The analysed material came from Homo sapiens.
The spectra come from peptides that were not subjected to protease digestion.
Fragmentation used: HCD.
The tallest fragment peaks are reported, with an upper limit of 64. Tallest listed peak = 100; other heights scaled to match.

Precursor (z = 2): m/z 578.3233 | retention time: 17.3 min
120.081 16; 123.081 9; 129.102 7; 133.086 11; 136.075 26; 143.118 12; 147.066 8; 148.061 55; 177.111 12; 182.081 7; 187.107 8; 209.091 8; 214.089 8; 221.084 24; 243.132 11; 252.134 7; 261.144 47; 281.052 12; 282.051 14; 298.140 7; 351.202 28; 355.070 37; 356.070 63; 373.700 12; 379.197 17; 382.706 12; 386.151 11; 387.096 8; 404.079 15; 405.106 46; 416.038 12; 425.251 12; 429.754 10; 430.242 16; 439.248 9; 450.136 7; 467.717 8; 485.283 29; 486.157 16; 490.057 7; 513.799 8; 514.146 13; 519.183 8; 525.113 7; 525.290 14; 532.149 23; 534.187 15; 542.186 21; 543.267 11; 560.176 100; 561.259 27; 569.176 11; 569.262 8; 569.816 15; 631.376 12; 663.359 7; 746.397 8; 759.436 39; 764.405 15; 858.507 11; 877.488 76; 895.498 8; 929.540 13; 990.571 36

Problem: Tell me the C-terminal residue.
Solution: Glutamate, E.

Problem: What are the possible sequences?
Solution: EPAVQRTLLE
Assignment confidence: 0.99

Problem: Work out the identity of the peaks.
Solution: 877.488 [b8-18], 148.061 [y1], 261.144 [y2], 759.436 [y6], 990.571 [b9-18], 485.283 [internal-VQRT], 379.197 [b4-18], 764.405 [b7-18], 569.816 [prec-17^2], 929.540 [y8], 382.706 [b7-18^2], 631.376 [y5], 243.132 [y2-18], 858.507 [y7], 429.754 [y7^2], 439.248 [b8-18^2], 209.091 [b2-18], 513.799 [y9^2], 895.498 [b8], 663.359 [b6-18], 298.140 [b3]

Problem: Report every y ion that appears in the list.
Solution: y1, y2, y5, y6, y7, y8 and y9.

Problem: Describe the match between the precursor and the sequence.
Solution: Computed m/z 578.3220, giving +2.2 ppm error.